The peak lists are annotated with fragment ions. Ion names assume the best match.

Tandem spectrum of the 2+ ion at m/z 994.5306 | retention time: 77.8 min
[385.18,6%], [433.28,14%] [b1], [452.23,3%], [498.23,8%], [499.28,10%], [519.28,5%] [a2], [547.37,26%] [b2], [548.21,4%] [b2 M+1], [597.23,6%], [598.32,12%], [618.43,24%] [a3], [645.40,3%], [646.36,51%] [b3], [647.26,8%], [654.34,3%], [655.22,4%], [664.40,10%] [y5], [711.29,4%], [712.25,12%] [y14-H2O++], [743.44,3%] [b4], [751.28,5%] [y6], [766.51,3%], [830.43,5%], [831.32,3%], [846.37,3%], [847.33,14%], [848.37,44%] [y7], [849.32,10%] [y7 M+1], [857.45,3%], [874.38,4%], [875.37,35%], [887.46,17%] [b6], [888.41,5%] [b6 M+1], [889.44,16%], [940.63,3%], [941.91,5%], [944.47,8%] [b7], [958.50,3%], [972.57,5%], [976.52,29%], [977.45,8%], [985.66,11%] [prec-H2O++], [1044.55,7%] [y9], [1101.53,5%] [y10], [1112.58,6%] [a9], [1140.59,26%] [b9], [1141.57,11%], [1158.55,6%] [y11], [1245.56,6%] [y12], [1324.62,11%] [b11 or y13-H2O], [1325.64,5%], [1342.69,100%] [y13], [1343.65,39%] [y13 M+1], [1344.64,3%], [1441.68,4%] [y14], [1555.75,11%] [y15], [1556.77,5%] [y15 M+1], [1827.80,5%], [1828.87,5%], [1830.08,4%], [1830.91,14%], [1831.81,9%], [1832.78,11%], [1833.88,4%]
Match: [TMTpro]-QNVPSGGPVPSPQTYR
Confidence in the match: almost certain
PTMs: a TMTpro tag on the N-terminus | Molecular formula: C81[13C]7H139N23[15N]2O27 | Calculated monoisotopic mass: 1987.0448 Da | Error: +0.9 ppm | Backbone bonds with an ion: 10 of 15 | Protein's organism: Homo sapiens | Observed mass: 1987.047 Da | Order not fixed by the main ion series: P8-V9, P12-R16

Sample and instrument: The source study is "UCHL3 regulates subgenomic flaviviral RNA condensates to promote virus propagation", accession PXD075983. Sample: Homo sapiens. Proteolysis was carried out with trypsin. The peptide ions were fragmented by CID; the mass spectrometer was Q Exactive HF. Expect fragment mass errors of up to 0.5 m/z.